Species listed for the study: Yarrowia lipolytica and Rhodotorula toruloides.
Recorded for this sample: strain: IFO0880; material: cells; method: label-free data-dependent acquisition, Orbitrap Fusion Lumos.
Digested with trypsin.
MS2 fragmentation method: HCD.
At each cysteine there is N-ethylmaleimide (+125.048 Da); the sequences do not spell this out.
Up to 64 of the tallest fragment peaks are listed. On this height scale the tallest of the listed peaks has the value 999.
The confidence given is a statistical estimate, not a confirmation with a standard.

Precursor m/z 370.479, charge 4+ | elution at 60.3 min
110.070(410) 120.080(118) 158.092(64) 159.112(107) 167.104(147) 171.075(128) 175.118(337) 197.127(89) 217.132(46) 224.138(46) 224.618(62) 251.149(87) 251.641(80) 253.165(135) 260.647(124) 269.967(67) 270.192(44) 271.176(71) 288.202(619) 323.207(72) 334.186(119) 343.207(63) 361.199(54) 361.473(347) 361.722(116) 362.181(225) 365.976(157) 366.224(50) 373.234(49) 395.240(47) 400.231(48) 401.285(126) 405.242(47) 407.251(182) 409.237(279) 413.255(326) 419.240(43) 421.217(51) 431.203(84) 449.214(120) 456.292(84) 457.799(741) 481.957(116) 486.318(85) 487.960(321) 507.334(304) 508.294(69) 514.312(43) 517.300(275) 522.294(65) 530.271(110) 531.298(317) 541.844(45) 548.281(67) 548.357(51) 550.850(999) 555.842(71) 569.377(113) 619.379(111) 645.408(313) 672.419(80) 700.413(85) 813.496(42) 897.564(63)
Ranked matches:
- QLHSVLRPFLLR [high, 99%]
Modified residues: none | Molecular formula: C69H115N21O15 | Calculated mass: 1477.8882 Da | Intensity explained: 64% | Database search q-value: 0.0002 | Residues whose order the peaks leave open: Q1-L2, L6-R7
Explained peaks: 550.850: y9++; 457.799: y7++; 288.202: y2; 110.070: imm. H; 175.118: y1; 413.255: y10+++; 531.298: b9-NH3++; 645.408: y5; 507.334: y8++; 409.237: b7-NH3++; 362.181: b3-NH3; 365.976: p-H2O++++; 401.285: y3; 449.214: b4-NH3; 120.080: imm. F; 619.379: y10++; 251.149: LH internal; 456.292: SVLR internal; 323.207: y5++; 271.176: y2-NH3; 548.281: b5-NH3; 158.092: y1-NH3; 897.564: y7-NH3; 224.618: b4-H2O++; 361.199: b3-H2O; 548.357: y4; 366.224: p-NH3++++; 224.138: b2-H2O; 541.844: y9-H2O++; 270.192: y2-H2O; 514.312: LRPF internal